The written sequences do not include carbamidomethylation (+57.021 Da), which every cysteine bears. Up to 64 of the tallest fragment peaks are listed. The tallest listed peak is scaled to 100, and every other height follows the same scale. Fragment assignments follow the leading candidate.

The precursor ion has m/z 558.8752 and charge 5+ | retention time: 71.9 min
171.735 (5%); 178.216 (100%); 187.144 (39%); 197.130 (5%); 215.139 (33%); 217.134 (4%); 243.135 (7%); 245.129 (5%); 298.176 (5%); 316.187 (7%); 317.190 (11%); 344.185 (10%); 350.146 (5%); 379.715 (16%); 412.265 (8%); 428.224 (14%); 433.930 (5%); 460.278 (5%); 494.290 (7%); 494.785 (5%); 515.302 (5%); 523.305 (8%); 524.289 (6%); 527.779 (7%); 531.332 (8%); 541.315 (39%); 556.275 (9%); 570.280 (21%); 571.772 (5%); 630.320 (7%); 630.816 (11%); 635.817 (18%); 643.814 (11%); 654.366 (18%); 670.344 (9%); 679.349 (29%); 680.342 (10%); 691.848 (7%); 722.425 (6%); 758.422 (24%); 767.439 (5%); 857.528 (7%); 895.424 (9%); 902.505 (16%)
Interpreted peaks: 460.278 y4; 630.816 y11^2; 679.349 y12^2 +P; 670.344 y17^3; 428.224 b3 +AK[+114.0429]N; 895.424 b7; 570.280 b9^2 +PF; 643.814 b10^2 +F; 571.772 y10-NH3^2
Call: AK[+114.0429]NCGHIPFFFPTQGHDYVLAEK (90%)
Chemical formula: C128H184N34O35S
Monoisotopic mass: 2789.3384 Da
Backbone bonds with an ion: 8 of 22
From protein: Activating signal cointegrator 1 complex subunit 3 (ASCC3, Q8N3C0)
Species: Homo sapiens
Precursor neutral mass: 2789.340 Da

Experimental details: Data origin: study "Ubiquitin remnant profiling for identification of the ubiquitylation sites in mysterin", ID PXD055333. The biological material was derived from Homo sapiens. Experimental condition: strain: HEK293T; material: cells; genotype: mysterin RING finger mutant (H4014N) overexpression; extract: K-ε-GG ubiquitin remnant peptide enrichment. The protein sample was treated with trypsin for digestion. Acquired on Orbitrap Fusion Lumos with HCD.